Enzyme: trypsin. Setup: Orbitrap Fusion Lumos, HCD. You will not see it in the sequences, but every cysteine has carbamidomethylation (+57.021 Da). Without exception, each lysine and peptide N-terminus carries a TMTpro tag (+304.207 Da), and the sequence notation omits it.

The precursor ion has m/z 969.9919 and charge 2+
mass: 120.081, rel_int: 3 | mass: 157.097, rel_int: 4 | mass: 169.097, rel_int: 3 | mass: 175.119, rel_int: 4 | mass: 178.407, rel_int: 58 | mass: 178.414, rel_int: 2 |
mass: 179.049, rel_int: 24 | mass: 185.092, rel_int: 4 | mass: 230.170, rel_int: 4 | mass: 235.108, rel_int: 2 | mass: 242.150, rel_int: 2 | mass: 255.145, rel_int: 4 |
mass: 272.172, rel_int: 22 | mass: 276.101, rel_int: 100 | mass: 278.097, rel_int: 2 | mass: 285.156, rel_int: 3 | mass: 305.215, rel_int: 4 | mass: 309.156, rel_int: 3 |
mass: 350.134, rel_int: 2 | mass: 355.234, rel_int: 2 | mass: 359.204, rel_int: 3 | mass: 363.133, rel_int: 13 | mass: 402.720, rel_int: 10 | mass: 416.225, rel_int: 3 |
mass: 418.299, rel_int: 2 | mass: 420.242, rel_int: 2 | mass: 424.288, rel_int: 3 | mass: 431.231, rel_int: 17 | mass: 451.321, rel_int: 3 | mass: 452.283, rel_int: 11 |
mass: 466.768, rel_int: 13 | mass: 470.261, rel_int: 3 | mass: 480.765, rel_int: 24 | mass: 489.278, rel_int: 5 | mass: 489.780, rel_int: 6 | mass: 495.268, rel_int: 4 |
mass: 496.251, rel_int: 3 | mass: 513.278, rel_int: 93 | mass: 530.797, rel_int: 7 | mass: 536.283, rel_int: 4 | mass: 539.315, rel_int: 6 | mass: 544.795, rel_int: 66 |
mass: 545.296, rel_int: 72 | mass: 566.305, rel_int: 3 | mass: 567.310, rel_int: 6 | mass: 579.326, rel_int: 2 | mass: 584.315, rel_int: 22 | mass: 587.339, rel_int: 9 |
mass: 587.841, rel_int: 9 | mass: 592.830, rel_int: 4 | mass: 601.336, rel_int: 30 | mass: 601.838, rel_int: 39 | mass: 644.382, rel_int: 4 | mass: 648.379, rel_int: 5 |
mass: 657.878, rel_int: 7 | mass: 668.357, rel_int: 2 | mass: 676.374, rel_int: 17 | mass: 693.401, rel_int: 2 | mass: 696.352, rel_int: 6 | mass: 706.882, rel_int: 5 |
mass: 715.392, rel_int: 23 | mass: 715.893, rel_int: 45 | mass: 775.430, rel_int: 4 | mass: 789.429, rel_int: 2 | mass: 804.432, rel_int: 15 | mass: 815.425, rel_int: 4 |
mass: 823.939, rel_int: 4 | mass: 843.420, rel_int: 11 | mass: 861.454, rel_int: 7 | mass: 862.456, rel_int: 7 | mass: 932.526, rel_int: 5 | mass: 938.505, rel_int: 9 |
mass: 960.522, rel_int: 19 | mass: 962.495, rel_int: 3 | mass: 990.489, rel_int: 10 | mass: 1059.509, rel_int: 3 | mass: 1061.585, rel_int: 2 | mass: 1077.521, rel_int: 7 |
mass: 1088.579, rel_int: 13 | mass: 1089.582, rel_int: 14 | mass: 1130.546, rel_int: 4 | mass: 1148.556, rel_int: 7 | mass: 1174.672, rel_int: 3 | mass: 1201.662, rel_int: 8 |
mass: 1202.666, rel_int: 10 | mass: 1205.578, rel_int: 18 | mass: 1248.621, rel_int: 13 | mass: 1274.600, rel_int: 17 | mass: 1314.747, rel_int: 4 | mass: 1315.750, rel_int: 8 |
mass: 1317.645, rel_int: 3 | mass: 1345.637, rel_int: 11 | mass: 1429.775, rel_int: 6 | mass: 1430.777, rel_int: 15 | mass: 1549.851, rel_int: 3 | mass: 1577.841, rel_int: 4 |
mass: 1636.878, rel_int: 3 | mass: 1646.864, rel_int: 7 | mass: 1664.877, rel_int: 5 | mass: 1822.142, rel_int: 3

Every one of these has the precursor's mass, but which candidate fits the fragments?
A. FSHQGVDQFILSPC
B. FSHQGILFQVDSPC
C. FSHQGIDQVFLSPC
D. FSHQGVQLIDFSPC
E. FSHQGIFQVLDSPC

FSHQGVQLIDFSPC, option D.

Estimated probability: 99%
Explained peaks:
y_1: 179.049
y_2: 276.101
y_3: 363.133
b_1: 452.283
b_2: 539.315
b_3: 676.374
b_4: 804.432
b_5: 861.454
b_6: 960.522
b_7: 1088.579
b_7^2+: 544.795
b_8: 1201.662
b_8^2+: 601.336
b_9: 1314.747
b_9^2+: 657.878
b_10: 1429.775
b_10^2+: 715.392
b_7-NH3^2+: 536.283
b_10-NH3^2+: 706.882
b_12-NH3: 1646.864
a_1: 424.288
a_3: 648.379
a_6: 932.526
int. QGV: 285.156
int. DFS: 350.134
int. QLI: 355.234
int. QLID: 470.261
F immonium: 120.081
intact tag: 305.215
b_7^2+ isotope: 545.296
b_8^2+ isotope: 601.838
b_5 isotope: 862.456
b_7 isotope: 1089.582
b_8 isotope: 1202.666